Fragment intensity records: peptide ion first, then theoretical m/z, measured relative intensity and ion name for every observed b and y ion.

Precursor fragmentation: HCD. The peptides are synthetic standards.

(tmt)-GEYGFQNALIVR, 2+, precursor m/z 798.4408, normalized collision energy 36
175.119	100	y1
274.187	10	y2
287.192	12	b1
387.271	4	y3
416.234	24	b2
500.355	8	y4
579.298	19	b3
636.319	21	b4
685.436	22	y6
783.387	21	b5
813.494	8	y7
911.446	16	b6
1017.584	16	y9
1025.489	12	b7
1096.526	22	b8
1180.647	15	y10
1209.610	15	b9
1421.763	5	b11

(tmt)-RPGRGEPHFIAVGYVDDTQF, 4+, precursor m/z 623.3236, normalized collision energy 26
166.086	33	y1
483.276	17	b11^3
516.298	17	b12^3
535.305	50	b13^3
589.660	67	b14^3
661.025	50	b16^3
699.367	100	b17^3
733.050	33	b18^3
883.986	17	b14^2

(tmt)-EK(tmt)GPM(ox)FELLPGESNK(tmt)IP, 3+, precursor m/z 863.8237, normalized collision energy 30
358.739	1	b2^2
359.213	1	b1
509.294	4	b5^2
535.806	30	y8^2
582.828	4	b6^2
586.413	2	y3
592.348	4	y9^2
647.349	33	b7^2
700.456	3	y4
703.891	74	b8^2
716.471	2	b2
760.433	100	b9^2
773.492	1	b3
787.488	7	y5
837.470	2	b11^2
901.992	3	b12^2
916.530	2	y6
973.552	6	y7
1070.604	66	y8
1116.129	1	y16^2
1181.158	2	b15^2
1183.688	5	y9
1293.691	1	b7
1296.772	3	y10
1406.775	3	b8
1519.859	8	b9

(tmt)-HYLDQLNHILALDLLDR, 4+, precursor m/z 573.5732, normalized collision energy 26
175.119	25	y1
184.118	3	b1^2
202.119	1	y3^2
258.661	3	y4^2
265.650	12	b2^2
290.146	16	y2
322.192	9	b3^2
367.229	38	b1
372.716	2	y6^2
379.705	25	b4^2
403.230	50	y3
417.554	51	b8^3
443.735	25	b5^2
455.249	24	b9^3
492.944	11	b10^3
500.277	13	b6^2
516.314	50	y4
516.623	9	b11^3
530.292	37	b2
557.298	30	b7^2
589.848	4	y10^2
592.660	2	b13^3
625.828	100	b8^2
631.341	74	y5
643.377	7	b3
646.870	4	y11^2
682.370	36	b9^2
703.412	4	y12^2
738.912	43	b10^2
744.425	31	y6
758.403	17	b4
767.441	6	y13^2
774.430	53	b11^2
815.462	56	y7
824.954	24	y14^2
830.972	4	b12^2
881.497	4	y15^2
886.462	8	b5
888.486	33	b13^2
928.546	82	y8
945.028	1	b14^2
999.546	6	b6
1001.570	2	b15^2
1041.630	11	y9
1113.589	24	b7
1178.689	3	y10
1292.732	2	y11

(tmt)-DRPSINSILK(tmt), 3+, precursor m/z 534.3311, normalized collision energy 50
251.153	13	b2^2
299.679	15	b3^2
343.195	14	b4^2
345.197	47	b1
376.276	100	y1
399.737	4	b5^2
456.759	34	b6^2
489.360	93	y2
500.275	21	b7^2
501.298	19	b2
556.817	3	b8^2
598.351	4	b3
602.444	12	y3
613.359	5	b9^2
628.898	1	y9^2
685.383	6	b4
689.476	12	y4
798.467	6	b5
803.519	7	y5
912.510	14	b6
916.603	1	y6
999.542	15	b7
1003.635	2	y7
1100.688	4	y8
1112.626	2	b8
1225.710	1	b9